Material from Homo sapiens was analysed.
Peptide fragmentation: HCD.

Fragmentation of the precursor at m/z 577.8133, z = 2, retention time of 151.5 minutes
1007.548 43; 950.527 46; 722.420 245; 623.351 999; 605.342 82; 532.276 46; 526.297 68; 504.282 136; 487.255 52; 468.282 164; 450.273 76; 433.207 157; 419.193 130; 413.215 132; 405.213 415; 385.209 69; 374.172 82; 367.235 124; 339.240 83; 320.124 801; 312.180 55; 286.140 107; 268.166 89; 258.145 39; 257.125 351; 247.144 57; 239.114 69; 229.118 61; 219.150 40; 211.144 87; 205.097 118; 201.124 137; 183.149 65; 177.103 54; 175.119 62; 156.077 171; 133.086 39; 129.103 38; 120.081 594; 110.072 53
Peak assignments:
* 156.077 = y1
* 257.125 = y2
* 413.215 = y4
* 526.297 = y5
* 623.351 = y6
* 312.180 = y6²⁺
* 722.420 = y7
* 950.527 = y9
* 1007.548 = y10
* 504.282 = y10²⁺
* 205.097 = b2
* 320.124 = b3
* 433.207 = b4
* 532.276 = b5
* 239.114 = y2-H2O
* 605.342 = y6-H2O
* 177.103 = a2
* 405.213 = a4
* 183.149 = int PL-CO
* 201.124 = int VT
* 211.144 = int PL
* 229.118 = int DI
* 258.145 = int GVT
* 268.166 = int PLG
* 286.140 = int GDI
* 367.235 = int VPLG
* 385.209 = int GDIV
* 468.282 = int PLGVT
* 110.072 = imm(H)
* 120.081 = imm(F)
Proposed peptide: FGDIVPLGVTH (99%)
Modified residues: none
Molecular formula: C54H83N13O15
Monoisotopic mass: 1153.6132 Da
Mass error: -1.0 ppm
Share of listed intensity explained: 89%
Bond coverage: 9 of 10
Observed mass: 1153.612 Da
Order taken from the database: G8-V9